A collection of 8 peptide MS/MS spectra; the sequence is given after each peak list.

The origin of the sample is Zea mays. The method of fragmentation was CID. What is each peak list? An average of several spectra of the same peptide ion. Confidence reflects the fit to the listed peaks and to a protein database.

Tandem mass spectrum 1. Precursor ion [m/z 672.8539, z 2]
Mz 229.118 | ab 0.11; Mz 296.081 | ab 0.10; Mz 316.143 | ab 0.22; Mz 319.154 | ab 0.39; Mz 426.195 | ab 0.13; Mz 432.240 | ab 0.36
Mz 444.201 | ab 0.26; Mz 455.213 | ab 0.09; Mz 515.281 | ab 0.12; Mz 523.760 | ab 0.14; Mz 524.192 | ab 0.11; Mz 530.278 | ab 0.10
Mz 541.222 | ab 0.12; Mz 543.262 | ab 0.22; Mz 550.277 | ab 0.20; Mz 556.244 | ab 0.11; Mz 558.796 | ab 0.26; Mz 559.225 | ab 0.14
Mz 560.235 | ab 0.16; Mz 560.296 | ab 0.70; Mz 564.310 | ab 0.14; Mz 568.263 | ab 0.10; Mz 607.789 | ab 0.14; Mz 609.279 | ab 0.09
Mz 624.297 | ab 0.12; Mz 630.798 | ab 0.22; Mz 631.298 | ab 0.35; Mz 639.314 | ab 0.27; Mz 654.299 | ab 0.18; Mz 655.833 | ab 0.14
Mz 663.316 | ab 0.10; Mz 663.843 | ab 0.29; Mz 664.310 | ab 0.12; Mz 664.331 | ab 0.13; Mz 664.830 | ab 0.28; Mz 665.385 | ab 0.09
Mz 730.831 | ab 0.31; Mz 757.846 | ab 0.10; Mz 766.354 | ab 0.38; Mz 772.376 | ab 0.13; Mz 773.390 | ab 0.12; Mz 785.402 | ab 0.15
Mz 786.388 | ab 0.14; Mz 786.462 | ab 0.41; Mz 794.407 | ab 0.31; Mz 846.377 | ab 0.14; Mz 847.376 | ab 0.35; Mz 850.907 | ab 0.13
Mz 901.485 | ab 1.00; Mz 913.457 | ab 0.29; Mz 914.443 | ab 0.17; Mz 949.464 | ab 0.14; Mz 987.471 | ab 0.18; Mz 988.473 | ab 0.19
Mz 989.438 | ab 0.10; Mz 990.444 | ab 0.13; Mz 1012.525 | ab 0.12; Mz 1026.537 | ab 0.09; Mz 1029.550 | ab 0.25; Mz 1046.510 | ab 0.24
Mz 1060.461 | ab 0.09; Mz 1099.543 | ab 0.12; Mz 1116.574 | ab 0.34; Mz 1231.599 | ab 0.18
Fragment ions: 229.12 b2, 316.14 b3, 319.15 y3, 426.20 b4-H2O, 432.24 y4, 444.20 b4, 515.28 y9^2, 541.22 b5-H2O, 543.26 y5-NH3, 550.28 y10-NH3^2, 558.80 y10^2, 559.23 b5, 560.30 y5, 607.79 y11-NH3^2, 654.30 b6-H2O, 663.84 p-H2O^2, 664.33 p-NH3^2, 785.40 b7, 786.46 y7, 901.49 y8, 913.46 b8, 1012.53 y9-NH3, 1026.54 b9, 1029.55 y9, 1099.54 y10-NH3, 1116.57 y10, 1231.60 y11
Putative IDs:
* LDSQDLLQIGDK (prob. 0.99)
Modifications: none
Formula: C57H97N15O22
Monoisotopic mass: 1343.6933 Da

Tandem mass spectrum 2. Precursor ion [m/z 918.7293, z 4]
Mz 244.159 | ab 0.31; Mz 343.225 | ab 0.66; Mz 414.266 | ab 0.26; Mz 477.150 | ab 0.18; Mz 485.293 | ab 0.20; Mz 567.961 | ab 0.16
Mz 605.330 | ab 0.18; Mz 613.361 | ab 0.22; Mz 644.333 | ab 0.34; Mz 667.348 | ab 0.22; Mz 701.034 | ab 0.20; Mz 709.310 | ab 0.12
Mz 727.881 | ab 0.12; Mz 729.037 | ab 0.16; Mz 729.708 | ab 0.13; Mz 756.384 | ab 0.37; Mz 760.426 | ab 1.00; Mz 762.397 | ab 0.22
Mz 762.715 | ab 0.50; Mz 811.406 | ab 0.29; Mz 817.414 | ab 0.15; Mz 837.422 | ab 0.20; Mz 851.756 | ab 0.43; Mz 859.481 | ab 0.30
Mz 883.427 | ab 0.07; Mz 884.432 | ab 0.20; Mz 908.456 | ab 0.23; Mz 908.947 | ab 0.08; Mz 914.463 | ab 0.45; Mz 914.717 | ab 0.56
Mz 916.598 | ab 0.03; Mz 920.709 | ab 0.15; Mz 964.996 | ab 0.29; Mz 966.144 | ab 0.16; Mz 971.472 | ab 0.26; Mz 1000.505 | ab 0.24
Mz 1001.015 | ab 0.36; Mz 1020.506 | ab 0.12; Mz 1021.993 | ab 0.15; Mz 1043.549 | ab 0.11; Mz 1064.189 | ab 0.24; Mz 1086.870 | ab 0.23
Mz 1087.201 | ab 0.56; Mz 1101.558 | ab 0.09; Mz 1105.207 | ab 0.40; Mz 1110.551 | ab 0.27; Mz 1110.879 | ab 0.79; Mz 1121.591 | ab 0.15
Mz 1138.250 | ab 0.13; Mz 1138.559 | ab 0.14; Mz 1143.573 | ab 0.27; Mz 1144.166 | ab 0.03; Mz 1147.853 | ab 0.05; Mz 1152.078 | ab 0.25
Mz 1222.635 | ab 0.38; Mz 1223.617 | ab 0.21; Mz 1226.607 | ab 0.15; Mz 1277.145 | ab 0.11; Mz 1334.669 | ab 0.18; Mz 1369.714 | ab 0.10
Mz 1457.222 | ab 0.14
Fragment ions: 244.16 y2, 343.23 y3, 414.27 y4, 485.29 y5, 567.96 b16^3, 613.36 y6, 667.35 b19^3, 701.03 b20^3, 760.43 y7, 817.41 b23^3, 859.48 y8, 908.46 b17^2, 908.95 b17^2 13C, 914.46 p-NH3^4, 914.72 p-NH3^4 13C, 965.00 b18^2, 971.47 b27^3, 1000.51 b19^2, 1001.02 b19^2 13C, 1020.51 b28^3, 1086.87 b30^3, 1087.20 b30^3 13C, 1101.56 b21^2, 1110.55 b31^3, 1110.88 b31^3 13C, 1121.59 y10, 1143.57 b32^3, 1152.08 b22^2, 1222.64 y11, 1223.62 y23-H2O^2, 1369.71 y12
Putative IDs:
* KQPGKPQETTISASFTNLATTTFTDFVFQAAVPK (prob. 0.90)
Modifications: none
Formula: C167H259N41O52
Monoisotopic mass: 3670.8883 Da

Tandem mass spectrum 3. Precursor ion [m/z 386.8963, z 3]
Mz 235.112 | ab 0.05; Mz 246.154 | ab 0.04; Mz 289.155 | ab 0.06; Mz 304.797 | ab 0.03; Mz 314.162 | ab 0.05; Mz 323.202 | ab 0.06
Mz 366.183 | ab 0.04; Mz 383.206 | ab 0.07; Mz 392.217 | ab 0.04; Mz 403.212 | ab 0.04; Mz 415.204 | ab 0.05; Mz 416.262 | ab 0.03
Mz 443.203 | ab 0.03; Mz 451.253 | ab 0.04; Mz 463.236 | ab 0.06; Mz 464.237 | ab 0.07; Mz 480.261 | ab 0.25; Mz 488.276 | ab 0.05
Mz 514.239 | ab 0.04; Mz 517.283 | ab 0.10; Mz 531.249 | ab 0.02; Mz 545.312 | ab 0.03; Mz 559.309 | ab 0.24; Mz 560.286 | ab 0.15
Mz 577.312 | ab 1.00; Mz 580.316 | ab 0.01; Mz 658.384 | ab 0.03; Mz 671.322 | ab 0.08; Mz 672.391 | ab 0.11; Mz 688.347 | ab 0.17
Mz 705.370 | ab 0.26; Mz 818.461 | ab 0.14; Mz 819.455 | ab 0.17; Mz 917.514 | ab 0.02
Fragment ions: 235.11 PH internal, 246.15 y2, 289.16 y5^2, 323.20 b3-H2O, 366.18 y3-NH3, 383.21 y3, 463.24 y4-NH3, 480.26 y4, 560.29 y5-NH3, 577.31 y5, 688.35 y6-NH3, 705.37 y6, 818.46 y7, 917.51 y8
Putative IDs:
* IQVLQPPHAR (prob. 0.99)
Modifications: none
Formula: C52H87N17O13
Monoisotopic mass: 1157.6669 Da

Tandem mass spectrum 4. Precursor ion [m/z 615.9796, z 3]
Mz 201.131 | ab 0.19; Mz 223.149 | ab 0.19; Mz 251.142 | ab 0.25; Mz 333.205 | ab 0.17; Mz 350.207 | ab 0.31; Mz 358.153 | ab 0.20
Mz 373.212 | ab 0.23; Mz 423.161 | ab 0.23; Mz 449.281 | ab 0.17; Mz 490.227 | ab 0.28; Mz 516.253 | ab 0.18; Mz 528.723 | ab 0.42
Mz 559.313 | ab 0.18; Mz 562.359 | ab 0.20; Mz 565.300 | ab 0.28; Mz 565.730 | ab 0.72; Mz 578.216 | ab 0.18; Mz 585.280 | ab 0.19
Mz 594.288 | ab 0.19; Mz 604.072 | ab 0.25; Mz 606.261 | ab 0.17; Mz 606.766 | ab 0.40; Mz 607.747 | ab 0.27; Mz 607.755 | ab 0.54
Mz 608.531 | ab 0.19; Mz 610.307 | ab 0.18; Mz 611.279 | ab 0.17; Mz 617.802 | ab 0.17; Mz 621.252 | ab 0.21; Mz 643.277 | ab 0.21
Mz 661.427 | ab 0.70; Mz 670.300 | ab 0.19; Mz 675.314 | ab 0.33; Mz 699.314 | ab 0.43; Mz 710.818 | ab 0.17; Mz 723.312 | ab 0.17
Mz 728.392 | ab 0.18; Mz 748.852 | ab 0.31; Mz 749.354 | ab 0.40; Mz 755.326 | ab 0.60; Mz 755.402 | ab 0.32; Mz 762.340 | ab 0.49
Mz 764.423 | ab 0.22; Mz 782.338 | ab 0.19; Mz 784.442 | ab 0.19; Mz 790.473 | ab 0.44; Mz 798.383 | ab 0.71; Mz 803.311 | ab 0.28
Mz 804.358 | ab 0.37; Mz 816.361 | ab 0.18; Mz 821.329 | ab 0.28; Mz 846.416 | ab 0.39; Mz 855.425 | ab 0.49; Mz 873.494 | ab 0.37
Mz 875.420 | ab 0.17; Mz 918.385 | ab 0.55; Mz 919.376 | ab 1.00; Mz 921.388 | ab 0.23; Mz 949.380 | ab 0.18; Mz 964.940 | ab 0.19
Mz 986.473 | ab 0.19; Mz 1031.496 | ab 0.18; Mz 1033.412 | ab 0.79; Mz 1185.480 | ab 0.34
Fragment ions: 223.15 a2, 251.14 b2, 350.21 b3, 449.28 b4, 528.72 y8^2, 562.36 b5, 610.31 p-NH3^3, 661.43 b6, 675.31 y5, 699.31 y11^2, 748.85 y12^2, 749.35 y12^2 13C, 790.47 b7, 798.38 y13^2, 804.36 y6, 846.42 y14-NH3^2, 919.38 y7, 1185.48 y9
Putative IDs:
* HLVVLVEHDEAEWNR (prob. 0.99)
Modifications: none
Formula: C82H124N24O25
Monoisotopic mass: 1844.9169 Da

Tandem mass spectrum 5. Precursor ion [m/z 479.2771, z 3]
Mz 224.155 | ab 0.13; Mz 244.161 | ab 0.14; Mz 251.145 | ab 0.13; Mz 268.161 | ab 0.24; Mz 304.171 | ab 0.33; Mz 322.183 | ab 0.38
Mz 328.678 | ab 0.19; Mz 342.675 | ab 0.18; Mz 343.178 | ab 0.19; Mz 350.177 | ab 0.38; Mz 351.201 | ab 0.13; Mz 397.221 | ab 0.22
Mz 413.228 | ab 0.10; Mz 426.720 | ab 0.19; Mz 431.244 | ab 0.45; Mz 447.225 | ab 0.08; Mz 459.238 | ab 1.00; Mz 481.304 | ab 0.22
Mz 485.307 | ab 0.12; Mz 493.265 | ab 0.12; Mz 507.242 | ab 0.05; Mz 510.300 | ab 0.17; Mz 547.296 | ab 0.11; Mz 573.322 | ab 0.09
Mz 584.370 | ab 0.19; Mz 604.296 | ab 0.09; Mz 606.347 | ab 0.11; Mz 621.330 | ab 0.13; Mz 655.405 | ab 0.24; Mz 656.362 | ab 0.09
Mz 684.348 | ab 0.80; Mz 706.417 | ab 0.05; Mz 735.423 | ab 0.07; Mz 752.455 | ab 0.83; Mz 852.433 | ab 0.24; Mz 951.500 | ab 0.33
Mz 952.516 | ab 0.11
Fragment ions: 244.16 y2, 251.15 b2, 268.16 PAV internal, 304.17 b3-H2O, 322.18 b3, 342.68 b6^2, 426.72 b8^2, 431.24 a4, 459.24 b4, 485.31 y4, 493.27 PQPAV internal, 584.37 y5, 606.35 PAVQLP internal, 621.33 PQPAVQ internal, 655.41 y6, 684.35 b6, 735.42 y7-NH3, 752.46 y7, 852.43 b8, 951.50 b9, 952.52 b9 13C
Putative IDs:
* HLAHPQPAVQLPK (prob. 0.99)
Modifications: none
Formula: C66H106N20O16
Monoisotopic mass: 1434.8096 Da

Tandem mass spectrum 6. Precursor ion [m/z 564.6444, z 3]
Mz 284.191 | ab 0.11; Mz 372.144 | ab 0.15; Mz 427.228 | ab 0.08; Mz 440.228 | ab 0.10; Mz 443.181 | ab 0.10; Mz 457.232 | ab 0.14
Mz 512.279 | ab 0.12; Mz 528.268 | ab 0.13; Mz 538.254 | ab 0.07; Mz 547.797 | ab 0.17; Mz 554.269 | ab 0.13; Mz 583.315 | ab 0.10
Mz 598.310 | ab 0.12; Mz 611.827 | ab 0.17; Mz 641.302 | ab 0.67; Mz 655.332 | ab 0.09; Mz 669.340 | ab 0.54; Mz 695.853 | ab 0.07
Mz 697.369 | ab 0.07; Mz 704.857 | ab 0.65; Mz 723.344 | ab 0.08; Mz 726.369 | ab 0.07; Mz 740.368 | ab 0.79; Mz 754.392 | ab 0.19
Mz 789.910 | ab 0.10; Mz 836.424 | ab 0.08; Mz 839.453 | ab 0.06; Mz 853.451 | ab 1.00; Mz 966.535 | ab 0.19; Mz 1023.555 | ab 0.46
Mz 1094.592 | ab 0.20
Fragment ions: 284.19 b3, 427.23 y8^2, 440.23 y4, 512.28 y10^2, 547.80 y11^2, 554.27 y5, 583.32 y12^2, 598.31 b7, 611.83 y13^2, 641.30 y6, 669.34 b8, 695.85 y15-H2O^2, 704.86 y15^2, 723.34 y7-NH3, 726.37 b9, 740.37 y7, 754.39 y16^2, 789.91 y17^2, 836.42 y8-NH3, 839.45 b10, 853.45 y8, 966.54 y9, 1023.56 y10, 1094.59 y11
Putative IDs:
* LAVAN(deam)GAAGIIVSNHGAR (prob. 0.99)
Modifications: deamidation on N5
Formula: C72H122N24O23
Monoisotopic mass: 1690.9115 Da

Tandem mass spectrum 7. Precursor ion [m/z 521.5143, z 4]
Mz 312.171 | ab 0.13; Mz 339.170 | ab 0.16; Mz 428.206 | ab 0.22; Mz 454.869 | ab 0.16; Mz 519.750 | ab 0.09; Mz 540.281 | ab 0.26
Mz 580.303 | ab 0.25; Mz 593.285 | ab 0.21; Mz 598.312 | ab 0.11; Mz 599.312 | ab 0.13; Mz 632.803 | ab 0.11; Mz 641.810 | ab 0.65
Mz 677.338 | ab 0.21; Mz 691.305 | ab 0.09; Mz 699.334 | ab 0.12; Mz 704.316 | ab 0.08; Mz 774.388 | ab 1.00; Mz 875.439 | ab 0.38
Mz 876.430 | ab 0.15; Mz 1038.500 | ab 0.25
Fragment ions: 312.17 y2, 339.17 y5^2, 428.21 y10^3, 519.75 y8^2, 540.28 y4, 593.29 y9^2, 598.31 b7-H2O, 632.80 y10-H2O^2, 641.81 y10^2, 677.34 y5, 774.39 y6, 875.44 y7, 876.43 y7 13C, 1038.50 y8
Putative IDs:
* LGAATTTANPFYTPHEVHR (prob. 0.90)
Modifications: none
Formula: C93H139N27O28
Monoisotopic mass: 2082.0283 Da

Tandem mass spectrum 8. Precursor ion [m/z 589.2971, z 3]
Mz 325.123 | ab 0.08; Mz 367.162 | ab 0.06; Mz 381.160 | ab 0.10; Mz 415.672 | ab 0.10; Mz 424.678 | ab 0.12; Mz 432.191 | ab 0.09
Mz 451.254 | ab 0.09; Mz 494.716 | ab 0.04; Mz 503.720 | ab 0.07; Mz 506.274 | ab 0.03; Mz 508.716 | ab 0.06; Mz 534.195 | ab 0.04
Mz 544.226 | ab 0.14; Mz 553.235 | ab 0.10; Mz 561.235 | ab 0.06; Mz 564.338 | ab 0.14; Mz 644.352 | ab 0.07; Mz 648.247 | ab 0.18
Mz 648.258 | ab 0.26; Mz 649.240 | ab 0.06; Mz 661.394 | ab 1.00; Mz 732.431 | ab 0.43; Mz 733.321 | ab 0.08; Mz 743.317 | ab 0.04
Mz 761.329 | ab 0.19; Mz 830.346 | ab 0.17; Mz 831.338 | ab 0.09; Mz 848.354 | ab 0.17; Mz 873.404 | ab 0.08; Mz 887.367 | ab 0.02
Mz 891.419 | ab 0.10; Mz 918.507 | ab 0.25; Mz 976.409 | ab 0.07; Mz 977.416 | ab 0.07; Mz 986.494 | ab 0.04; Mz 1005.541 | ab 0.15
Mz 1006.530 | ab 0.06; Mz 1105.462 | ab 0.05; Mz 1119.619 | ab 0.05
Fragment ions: 381.16 b7^2, 415.67 b8-H2O^2, 424.68 b8^2, 451.25 y3, 508.72 b9-H2O^2, 534.20 b5, 544.23 b10-H2O^2, 553.24 b10^2, 564.34 y4, 644.35 y5-NH3, 648.25 b6, 649.24 b6 13C, 661.39 y5, 732.43 y6, 733.32 a7, 743.32 b7-H2O, 761.33 b7, 830.35 b8-H2O, 831.34 b8-NH3, 848.35 b8, 918.51 y7, 1005.54 y8, 1006.53 y8 13C, 1105.46 b10
Putative IDs:
* HSDHGNLSWAPLLYR (prob. 0.99)
Modifications: none
Formula: C80H116N24O22
Monoisotopic mass: 1764.8696 Da